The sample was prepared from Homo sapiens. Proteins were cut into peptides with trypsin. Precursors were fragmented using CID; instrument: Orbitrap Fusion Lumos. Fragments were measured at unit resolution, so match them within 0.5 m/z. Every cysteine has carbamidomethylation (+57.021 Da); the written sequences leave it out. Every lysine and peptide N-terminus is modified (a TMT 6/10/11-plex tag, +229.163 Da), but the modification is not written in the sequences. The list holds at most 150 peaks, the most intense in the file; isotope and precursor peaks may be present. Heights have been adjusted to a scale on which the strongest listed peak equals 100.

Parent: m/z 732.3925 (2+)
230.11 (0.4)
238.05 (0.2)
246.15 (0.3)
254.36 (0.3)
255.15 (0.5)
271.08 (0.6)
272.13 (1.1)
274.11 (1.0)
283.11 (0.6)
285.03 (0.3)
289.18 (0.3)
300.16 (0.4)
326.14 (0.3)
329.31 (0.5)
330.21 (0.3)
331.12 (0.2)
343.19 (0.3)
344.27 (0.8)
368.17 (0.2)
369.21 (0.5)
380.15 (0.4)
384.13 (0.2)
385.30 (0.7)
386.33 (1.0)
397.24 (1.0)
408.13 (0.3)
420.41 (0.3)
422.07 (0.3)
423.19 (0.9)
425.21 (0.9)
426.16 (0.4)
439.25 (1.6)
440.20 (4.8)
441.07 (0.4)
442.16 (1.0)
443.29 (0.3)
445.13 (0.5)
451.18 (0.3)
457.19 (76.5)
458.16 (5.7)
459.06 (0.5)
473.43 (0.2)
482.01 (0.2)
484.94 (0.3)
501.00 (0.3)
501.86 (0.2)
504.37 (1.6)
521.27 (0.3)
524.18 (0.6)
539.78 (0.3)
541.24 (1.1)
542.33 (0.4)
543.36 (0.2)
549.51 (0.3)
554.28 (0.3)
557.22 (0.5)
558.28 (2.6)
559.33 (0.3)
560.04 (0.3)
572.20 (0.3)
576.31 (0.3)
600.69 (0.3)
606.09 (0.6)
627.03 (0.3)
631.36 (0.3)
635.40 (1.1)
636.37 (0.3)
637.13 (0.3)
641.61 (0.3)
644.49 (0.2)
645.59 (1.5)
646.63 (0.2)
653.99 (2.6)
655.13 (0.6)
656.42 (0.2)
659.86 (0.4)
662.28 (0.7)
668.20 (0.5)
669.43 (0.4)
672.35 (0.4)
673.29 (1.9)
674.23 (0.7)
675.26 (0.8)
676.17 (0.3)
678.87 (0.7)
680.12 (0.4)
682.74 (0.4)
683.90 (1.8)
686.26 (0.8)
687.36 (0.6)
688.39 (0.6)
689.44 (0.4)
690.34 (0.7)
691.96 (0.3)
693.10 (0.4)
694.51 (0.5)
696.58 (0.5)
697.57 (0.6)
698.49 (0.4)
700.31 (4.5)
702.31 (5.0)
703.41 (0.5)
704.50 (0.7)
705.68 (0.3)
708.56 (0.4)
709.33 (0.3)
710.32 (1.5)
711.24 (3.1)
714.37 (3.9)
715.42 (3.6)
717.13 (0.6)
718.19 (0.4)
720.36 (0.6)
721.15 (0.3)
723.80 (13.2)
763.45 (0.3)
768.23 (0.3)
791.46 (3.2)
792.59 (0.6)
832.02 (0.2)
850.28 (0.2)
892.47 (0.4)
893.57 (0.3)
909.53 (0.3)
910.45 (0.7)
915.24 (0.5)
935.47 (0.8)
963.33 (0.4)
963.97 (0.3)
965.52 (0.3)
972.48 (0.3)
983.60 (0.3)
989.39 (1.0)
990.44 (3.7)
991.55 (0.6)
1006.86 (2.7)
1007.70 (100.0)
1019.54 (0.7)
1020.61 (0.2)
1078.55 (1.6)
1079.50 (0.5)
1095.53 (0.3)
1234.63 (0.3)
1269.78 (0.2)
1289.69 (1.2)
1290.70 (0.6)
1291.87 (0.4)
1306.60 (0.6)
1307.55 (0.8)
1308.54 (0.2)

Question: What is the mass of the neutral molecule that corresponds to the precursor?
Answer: The value is 1462.770 Da, the product of (m/z − 1.00728) and 2.

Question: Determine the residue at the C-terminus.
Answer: Arginine (R)

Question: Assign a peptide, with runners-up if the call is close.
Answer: RYIETDPANR
Reliability: very strong, 98%

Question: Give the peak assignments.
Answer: 440.20 y4-17; 441.07 y4-17 13C; 457.19 y4; 791.46 b4; 792.59 b4 13C; 990.44 b6-17; 991.55 b6-17 13C; 1007.70 b6

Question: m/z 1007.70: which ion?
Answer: m/z 1007.70 is due to b6, that is, the first 6 residues (RYIETD), charge 1+.